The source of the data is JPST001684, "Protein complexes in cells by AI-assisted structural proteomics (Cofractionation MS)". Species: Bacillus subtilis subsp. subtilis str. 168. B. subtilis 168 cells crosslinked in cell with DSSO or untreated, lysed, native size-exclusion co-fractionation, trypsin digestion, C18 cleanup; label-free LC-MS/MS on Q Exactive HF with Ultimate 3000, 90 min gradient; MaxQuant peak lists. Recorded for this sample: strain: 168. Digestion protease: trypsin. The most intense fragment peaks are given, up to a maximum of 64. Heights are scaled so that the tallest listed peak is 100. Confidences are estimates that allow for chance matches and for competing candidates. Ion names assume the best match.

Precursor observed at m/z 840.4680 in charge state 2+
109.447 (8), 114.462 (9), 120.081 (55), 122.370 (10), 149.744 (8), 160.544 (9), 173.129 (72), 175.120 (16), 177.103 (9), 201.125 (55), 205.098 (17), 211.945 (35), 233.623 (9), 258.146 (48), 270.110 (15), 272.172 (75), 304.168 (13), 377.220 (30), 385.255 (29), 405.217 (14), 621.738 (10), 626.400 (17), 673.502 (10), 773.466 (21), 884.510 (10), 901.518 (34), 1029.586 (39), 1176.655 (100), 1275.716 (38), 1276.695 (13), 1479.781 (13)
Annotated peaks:
175.120 → y1+
272.172 → y2+
385.255 → y3+
626.400 → y5+
773.466 → y6+
901.518 → y7+
1029.586 → y8+
1176.655 → y9+
1275.716 → y10+
201.125 → b2+
258.146 → b3+
405.217 → b4+
884.510 → y7-NH3+
173.129 → a2+
377.220 → a4+
177.103 → internal-GF-CO
205.098 → internal-GF
304.168 → internal-GFV
120.081 → immonium F
Shortlist:
1) SIGFVFQQFQLLPR - 99%
Mods: none; Precursor mass error: +1.2 ppm; Bonds covered: 11 of 13; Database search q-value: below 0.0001; Protein match: Uncharacterized ABC transporter ATP-binding protein YknY (yknY, O31711); Protein positions: 84-97; Observed mass: 1678.921 Da